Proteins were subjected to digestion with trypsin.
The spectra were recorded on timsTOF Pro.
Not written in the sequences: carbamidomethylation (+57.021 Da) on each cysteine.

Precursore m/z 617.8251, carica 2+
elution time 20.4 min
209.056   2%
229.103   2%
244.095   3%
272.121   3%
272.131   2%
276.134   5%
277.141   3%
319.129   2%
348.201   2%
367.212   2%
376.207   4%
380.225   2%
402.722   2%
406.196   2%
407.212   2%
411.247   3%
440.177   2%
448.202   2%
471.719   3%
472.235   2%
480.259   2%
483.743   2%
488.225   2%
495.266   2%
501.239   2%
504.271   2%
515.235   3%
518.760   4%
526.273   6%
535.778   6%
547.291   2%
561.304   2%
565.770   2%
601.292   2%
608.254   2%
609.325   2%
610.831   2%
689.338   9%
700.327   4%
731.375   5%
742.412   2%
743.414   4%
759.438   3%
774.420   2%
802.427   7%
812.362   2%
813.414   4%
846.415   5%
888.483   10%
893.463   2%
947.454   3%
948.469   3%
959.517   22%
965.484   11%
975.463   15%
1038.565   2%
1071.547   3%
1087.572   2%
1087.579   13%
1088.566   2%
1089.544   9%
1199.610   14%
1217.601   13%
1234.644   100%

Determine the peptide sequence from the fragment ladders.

Since the precursor at m/z 617.8251 has charge 2+, its neutral mass is 1233.636 Da.

y fragments, read from the C-terminus, starting with one water and one proton (19.018):
y ion 504.271: +485.253 = an unresolved gap
y ion 759.438: +255.167 = a gap (could be R + V, in either order)
y ion 888.483: +129.045 = E
y ion 959.517: +71.034 = A
y ion 1087.572: +128.055 = Q
Subtract the last y ion from the whole peptide (MH+): 147.07 = F

b series, reading in from the N-terminus, initial value a proton (1.007):
b2 276.134: +275.127 = a gap (could be F + Q, or K + M(+15.99), in either order)
b ion 731.375: +455.241 = an unresolved gap
b ion 846.415: +115.040 = D
b ion 975.463: +129.048 = E
Remaining mass between the last b ion and MH+ - H2O: 241.17 = a gap (could be K + L/I, in either order)

Sequence with mass gaps: FQAE{255.167}DE{241.17}.

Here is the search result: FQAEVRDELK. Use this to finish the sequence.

Gap 255.167 -> VR (255.170)
Gap 241.17 -> LK (241.179)
Total: 1233.635 Da calculated, 1233.636 Da from the precursor.

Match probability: 0.99
Peak annotations: parent (1234.644) | y8 (959.517) | b8 (975.463) | y7 (888.483) | y9-NH3^2+ (535.778) | b7 (846.415) | b2 (276.134) | b6 (731.375) | a8 (947.454) | y6 (759.438) | y6-NH3 (742.412) | y9 M+1 (1088.566) | y9 (1087.572) | b8^2+ (488.225) | y8^2+ (480.259) | y6^2+ (380.225) | y4 (504.271)